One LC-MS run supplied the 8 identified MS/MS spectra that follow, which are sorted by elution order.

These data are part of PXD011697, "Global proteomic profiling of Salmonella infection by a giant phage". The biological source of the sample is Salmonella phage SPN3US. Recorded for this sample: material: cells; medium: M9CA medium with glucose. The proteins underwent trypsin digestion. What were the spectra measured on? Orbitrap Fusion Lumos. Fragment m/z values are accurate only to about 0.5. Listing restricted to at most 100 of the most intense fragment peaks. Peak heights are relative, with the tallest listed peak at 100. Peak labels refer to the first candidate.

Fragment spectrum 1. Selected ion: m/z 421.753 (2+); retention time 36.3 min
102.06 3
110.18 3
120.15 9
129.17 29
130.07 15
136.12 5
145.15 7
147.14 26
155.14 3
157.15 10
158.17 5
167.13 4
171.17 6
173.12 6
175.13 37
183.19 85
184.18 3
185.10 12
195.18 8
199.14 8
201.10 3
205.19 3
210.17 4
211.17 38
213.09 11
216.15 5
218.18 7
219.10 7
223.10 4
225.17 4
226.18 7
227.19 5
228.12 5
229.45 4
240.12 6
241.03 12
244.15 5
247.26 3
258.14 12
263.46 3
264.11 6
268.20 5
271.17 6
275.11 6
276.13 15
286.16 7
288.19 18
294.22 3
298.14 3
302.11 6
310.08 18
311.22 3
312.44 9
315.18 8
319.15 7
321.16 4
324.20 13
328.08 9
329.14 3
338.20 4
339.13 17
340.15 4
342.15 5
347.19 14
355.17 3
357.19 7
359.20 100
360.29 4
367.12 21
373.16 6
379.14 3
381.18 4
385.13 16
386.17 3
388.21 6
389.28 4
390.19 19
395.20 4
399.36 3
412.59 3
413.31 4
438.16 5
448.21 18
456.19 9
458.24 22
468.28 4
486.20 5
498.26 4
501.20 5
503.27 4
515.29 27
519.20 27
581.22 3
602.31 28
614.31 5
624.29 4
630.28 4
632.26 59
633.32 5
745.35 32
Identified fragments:
- 147.14: y(1)
- 276.13: y(2)
- 347.19: y(3)
- 448.21: y(4)
- 519.20: y(5)
- 632.26: y(6)
- 745.35: y(7)
- 211.17: b(2)
- 324.20: b(3)
- 395.20: b(4)
- 129.17: y(1)-H2O
- 258.14: y(2)-H2O
- 501.20: y(5)-H2O
- 614.31: y(6)-H2O
- 183.19: a(2)
- 633.32: y(6) isotope
Match: PLLATAEK - 99%
PTMs: none
Monoisotopic mass: 841.4909 Da
Share of listed intensity explained: 35%
Cleavages seen: 7 of 7
Protein: Putative virion structural protein 11 (SPN3US_0140, G5DEN3)
Observed mass: 841.491 Da

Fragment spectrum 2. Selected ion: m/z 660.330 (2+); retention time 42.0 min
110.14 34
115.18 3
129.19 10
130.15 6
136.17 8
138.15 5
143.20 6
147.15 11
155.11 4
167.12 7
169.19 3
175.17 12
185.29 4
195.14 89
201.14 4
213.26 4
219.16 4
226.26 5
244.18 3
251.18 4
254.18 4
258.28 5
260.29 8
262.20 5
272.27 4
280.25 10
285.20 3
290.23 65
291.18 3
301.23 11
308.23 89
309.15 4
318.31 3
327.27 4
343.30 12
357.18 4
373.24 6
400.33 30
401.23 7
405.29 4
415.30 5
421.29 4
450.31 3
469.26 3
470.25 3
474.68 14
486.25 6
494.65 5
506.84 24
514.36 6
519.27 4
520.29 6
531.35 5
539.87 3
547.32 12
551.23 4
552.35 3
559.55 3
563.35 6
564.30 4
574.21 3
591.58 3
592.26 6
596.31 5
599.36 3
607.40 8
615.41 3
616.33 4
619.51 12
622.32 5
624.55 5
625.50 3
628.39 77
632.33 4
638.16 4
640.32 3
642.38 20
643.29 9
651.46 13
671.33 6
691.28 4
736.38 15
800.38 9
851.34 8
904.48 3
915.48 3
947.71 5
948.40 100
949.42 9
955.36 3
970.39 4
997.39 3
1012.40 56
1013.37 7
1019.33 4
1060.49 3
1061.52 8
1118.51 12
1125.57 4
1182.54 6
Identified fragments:
- 175.17: y(1)
- 421.29: y(3)
- 671.33: y(5)
- 800.38: y(6)
- 915.48: y(7)
- 1012.40: y(8)
- 506.84: y(8)++
- 1125.57: y(9)
- 1182.54: y(10)
- 195.14: b(2)
- 308.23: b(3)
- 405.29: b(4)
- 520.29: b(5)
- 290.23: b(3)-H2O
- 167.12: a(2)
- 280.25: a(3)
- 651.46: parent-H2O++
- 1013.37: y(8) isotope
Match: HGIPDEHIVM[Oxidation]R - 99%
PTMs: oxidation on M10
Monoisotopic mass: 1318.6452 Da
Share of listed intensity explained: 38%
Cleavages seen: 8 of 10
Observed mass: 1318.645 Da

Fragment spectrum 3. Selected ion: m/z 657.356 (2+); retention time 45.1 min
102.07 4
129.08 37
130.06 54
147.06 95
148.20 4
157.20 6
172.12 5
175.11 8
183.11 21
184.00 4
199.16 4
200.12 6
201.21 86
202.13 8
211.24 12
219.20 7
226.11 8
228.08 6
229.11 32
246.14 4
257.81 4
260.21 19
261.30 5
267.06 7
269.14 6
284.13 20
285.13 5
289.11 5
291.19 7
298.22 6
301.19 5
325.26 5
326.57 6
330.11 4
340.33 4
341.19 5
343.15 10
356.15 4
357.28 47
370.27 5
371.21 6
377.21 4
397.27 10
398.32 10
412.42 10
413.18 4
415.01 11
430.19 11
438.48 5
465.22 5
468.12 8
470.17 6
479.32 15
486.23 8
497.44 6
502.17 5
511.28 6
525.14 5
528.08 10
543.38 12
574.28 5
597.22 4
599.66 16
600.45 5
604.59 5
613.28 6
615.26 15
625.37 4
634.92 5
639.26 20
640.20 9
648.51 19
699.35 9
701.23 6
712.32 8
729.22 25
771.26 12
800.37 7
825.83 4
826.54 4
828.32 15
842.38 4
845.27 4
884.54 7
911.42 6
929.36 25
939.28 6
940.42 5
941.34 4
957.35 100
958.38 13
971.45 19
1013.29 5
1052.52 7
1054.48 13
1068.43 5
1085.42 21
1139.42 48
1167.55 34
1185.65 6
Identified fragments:
- 147.06: y(1)
- 260.21: y(2)
- 357.28: y(3)
- 486.23: y(4)
- 615.26: y(5)
- 771.26: y(6)
- 884.54: y(7)
- 971.45: y(8)
- 1085.42: y(9)
- 599.66: y(10)++
- 229.11: b(2)
- 343.15: b(3)
- 430.19: b(4)
- 699.35: b(6)
- 828.32: b(7)
- 957.35: b(8)
- 479.32: b(8)++
- 1054.48: b(9)
- 1167.55: b(10)
- 129.08: y(1)-H2O
- 130.06: y(1)-NH3
- 597.22: y(5)-H2O
- 1068.43: y(9)-NH3
- 211.24: b(2)-H2O
- 525.14: b(5)-H2O
- 201.21: a(2)
- 543.38: b(5) or y(9)++
- 648.51: parent-H2O++
- 958.38: b(8) isotope
Match: DLNSIREEPIK - 99%
PTMs: none
Monoisotopic mass: 1312.6987 Da
Share of listed intensity explained: 58%
Cleavages seen: 10 of 10
Protein: Putative acetyltransferase (SPN3US_0088, G5DEI1)
Observed mass: 1312.697 Da

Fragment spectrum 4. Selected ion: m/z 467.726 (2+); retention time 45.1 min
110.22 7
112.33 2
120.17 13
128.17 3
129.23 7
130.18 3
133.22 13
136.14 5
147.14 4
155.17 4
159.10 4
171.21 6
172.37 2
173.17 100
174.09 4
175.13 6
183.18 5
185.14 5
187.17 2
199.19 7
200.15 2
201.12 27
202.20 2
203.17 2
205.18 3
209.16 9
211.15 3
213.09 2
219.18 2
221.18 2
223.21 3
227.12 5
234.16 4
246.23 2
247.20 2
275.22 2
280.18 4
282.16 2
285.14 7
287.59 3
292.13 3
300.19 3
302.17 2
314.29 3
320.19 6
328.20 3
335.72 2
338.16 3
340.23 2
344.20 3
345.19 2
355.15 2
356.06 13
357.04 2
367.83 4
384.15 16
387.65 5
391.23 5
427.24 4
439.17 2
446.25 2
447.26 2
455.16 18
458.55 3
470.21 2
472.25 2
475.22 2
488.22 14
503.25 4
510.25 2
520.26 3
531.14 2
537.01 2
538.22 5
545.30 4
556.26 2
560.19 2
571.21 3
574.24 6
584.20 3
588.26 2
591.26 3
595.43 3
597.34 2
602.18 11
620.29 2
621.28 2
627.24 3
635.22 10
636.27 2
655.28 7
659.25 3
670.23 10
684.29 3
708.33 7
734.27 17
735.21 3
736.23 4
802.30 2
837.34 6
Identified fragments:
- 133.22: y(2)
- 280.18: y(3)
- 488.22: y(5)
- 635.22: y(6)
- 734.27: y(7)
- 201.12: b(2)
- 300.19: b(3)
- 447.26: b(4)
- 584.20: b(5)
- 655.28: b(6)
- 802.30: b(7)
- 183.18: b(2)-H2O
- 282.16: b(3)-H2O
- 173.17: a(2)
- 120.17: immonium F
- 636.27: y(6) isotope
- 735.21: y(7) isotope
Match: SLVM[Oxidation]HAFGG - 99%
PTMs: oxidation on M4
Monoisotopic mass: 933.4378 Da
Share of listed intensity explained: 40%
Cleavages seen: 6 of 8
Protein: Uncharacterized protein (SPN3US_0043, G5DED6)
Observed mass: 933.437 Da

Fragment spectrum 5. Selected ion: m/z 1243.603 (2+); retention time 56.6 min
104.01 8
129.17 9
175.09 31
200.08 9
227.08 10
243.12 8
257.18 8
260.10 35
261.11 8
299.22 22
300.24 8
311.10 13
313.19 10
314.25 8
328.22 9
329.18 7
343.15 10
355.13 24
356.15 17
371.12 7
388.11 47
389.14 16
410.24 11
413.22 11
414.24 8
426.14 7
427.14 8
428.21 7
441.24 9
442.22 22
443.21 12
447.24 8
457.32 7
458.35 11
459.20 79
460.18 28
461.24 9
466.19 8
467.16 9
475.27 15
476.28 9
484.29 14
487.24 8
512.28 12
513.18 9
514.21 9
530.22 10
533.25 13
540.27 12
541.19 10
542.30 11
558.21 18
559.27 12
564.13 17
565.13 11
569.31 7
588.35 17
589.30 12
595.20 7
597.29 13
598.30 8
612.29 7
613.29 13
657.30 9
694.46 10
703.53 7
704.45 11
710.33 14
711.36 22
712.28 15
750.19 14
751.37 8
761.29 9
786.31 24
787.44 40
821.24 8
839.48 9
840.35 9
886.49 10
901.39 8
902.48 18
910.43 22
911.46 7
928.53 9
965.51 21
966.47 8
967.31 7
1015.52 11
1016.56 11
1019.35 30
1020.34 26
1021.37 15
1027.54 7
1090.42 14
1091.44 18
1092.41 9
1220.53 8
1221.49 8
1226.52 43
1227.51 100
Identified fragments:
- 175.09: y(1)
- 564.13: y(5)
- 750.19: y(7)
- 821.24: y(8)
- 1019.35: y(10)
- 1090.42: y(11)
- 260.10: b(2)
- 388.11: b(3)
- 459.20: b(4)
- 558.21: b(5)
- 243.12: b(2)-NH3
- 371.12: b(3)-NH3
- 441.24: b(4)-H2O
- 442.22: b(4)-NH3
- 540.27: b(5)-H2O
- 530.22: a(5)
- 389.14: b(3) isotope
- 460.18: b(4) isotope
- 751.37: y(7) isotope
Match: MQQAVPEKELLEAPTAGEGATC[Carbamidomethyl]R - 99%
PTMs: carbamidomethylation on C22
Monoisotopic mass: 2485.1941 Da
Share of listed intensity explained: 28%
Cleavages seen: 10 of 22
Observed mass: 2485.191 Da

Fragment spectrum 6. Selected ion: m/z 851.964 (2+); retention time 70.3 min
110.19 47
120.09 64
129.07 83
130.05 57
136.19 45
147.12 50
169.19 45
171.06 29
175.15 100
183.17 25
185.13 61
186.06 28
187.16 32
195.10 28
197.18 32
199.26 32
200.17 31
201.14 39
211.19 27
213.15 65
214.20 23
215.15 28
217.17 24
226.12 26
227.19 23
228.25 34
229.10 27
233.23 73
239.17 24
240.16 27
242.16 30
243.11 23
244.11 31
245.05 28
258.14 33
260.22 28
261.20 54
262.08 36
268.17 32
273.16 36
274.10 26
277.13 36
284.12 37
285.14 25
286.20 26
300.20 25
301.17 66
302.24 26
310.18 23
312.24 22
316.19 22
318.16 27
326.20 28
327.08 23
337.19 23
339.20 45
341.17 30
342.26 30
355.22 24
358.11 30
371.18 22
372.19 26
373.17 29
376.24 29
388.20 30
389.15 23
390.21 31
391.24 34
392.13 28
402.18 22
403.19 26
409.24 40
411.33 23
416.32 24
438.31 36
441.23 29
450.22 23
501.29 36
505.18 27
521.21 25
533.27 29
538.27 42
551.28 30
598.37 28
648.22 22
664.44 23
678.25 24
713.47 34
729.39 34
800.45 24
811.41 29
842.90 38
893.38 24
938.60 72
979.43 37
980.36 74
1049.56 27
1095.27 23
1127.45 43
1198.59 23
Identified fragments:
- 147.12: y(1)
- 388.20: y(3)
- 501.29: y(4)
- 713.47: y(6)
- 938.60: y(8)
- 648.22: y(11)++
- 409.24: b(3)
- 538.27: b(4)
- 129.07: y(1)-H2O
- 371.18: y(3)-NH3
- 244.11: b(2)-H2O
- 391.24: b(3)-H2O
- 521.21: b(4)-NH3
- 842.90: parent-H2O++
Match: FNM[Oxidation]EVQPQLVLLQK - 98%
PTMs: oxidation on M3
Monoisotopic mass: 1701.9124 Da
Share of listed intensity explained: 16%
Cleavages seen: 7 of 13
Observed mass: 1701.913 Da

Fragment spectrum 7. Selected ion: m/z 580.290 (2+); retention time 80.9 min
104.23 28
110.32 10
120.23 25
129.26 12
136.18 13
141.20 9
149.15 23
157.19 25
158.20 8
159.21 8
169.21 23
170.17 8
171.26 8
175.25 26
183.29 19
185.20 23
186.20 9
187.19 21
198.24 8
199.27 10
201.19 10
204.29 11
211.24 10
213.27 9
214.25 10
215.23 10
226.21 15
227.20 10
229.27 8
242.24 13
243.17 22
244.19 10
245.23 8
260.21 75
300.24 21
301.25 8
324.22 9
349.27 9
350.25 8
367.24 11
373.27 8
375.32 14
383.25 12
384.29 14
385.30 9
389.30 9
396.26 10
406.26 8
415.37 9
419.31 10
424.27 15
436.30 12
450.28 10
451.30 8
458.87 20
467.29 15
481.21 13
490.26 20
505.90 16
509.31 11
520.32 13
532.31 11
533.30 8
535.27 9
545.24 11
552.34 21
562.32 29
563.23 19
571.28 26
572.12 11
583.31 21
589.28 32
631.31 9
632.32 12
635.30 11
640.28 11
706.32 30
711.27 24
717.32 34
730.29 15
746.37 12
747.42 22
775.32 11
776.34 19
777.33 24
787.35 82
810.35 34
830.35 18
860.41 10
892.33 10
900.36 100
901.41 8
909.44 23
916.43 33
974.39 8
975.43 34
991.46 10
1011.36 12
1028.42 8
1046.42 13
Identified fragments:
- 175.25: y(1)
- 436.30: y(3)
- 583.31: y(4)
- 730.29: y(5)
- 787.35: y(6)
- 900.36: y(7)
- 1028.42: y(8)
- 260.21: b(2)
- 373.27: b(3)
- 157.19: y(1)-H2O
- 242.24: b(2)-H2O
- 243.17: b(2)-NH3
- 706.32: b(6)-H2O
- 571.28: parent-H2O++
- 120.23: immonium F
- 901.41: y(7) isotope
Match: MQIGFFFNR - 99%
PTMs: none
Monoisotopic mass: 1158.5644 Da
Share of listed intensity explained: 29%
Cleavages seen: 7 of 8
Protein: Uncharacterized protein (SPN3US_0226, G5DEW9)
Observed mass: 1158.565 Da

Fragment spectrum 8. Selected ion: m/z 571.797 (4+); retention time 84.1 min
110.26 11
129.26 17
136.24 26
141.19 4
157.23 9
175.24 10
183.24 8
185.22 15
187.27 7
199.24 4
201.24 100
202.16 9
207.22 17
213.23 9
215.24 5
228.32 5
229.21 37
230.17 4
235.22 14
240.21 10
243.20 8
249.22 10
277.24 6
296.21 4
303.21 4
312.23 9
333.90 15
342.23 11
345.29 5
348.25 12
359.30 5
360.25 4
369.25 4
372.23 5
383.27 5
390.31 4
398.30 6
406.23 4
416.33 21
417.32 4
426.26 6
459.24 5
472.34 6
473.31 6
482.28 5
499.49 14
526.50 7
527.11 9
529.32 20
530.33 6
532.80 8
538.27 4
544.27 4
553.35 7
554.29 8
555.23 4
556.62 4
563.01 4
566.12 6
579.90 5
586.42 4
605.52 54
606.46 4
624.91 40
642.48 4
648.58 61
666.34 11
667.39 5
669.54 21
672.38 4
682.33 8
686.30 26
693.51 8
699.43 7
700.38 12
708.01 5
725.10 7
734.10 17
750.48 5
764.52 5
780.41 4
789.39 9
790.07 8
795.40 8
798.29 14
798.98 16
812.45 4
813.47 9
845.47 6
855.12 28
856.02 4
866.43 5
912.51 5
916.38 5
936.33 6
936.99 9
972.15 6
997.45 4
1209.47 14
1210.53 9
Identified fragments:
- 175.24: y(1)
- 345.29: y(3)
- 416.33: y(4)
- 529.32: y(5)
- 666.34: y(6)
- 333.90: y(6)++
- 795.40: y(7)
- 866.43: y(8)
- 499.49: y(9)++
- 1209.47: y(11)
- 605.52: y(11)++
- 669.54: y(12)++
- 734.10: y(13)++
- 798.29: y(14)++
- 855.12: y(15)++
- 624.91: y(16)+++
- 972.15: y(17)++
- 648.58: y(17)+++
- 686.30: y(18)+++
- 229.21: b(2)
- 342.23: b(3)
- 207.22: b(4)++
- 157.23: y(1)-H2O
- 789.39: y(14)-H2O++
- 201.24: a(2)
- 110.26: immonium H
- 136.24: immonium Y
- 417.32: y(4) isotope
- 530.33: y(5) isotope
- 667.39: y(6) isotope
- 1210.53: y(11) isotope
Match: DLIAYLEEKPDMAEHLAAVR - 99%
PTMs: none
Monoisotopic mass: 2283.1569 Da
Share of listed intensity explained: 59%
Cleavages seen: 16 of 19
Observed mass: 2283.159 Da